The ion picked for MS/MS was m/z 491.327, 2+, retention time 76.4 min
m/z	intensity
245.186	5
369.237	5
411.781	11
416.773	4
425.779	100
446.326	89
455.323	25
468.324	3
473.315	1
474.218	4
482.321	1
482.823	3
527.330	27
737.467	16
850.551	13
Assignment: SRLGLPLLL, 0.80; LRSGLPLLL, 0.10
Fragment assignments under the best match:
ion	m/z
y2+ +LL	245.186
y4+ +PL	455.323
b5+	527.330
b7+ +PL	737.467
b7++	369.237
b8+ +L	850.551
b8++	425.779
b8-H2O++	416.773
p-H2O++	482.321

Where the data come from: The sample material stems from Homo sapiens. HLA class I immunoaffinity purification with pan-HLA antibody W6/32 from CD34-enriched progenitor cells; peptides separated on 25 cm PepMap nano-LC column, 90 min gradient, Orbitrap Fusion Lumos, data-dependent top-speed CID, m/z 400–650. Experimental condition: material: CD34-enriched hematopoietic progenitor cells from mobilized blood; clinical group: benign (no hematological malignancy); extract: HLA class I peptides (W6/32 immunoaffinity); method: nano-LC-MS/MS, Orbitrap Fusion Lumos, CID, positive. Protease: none. The experiment used CID for fragmentation.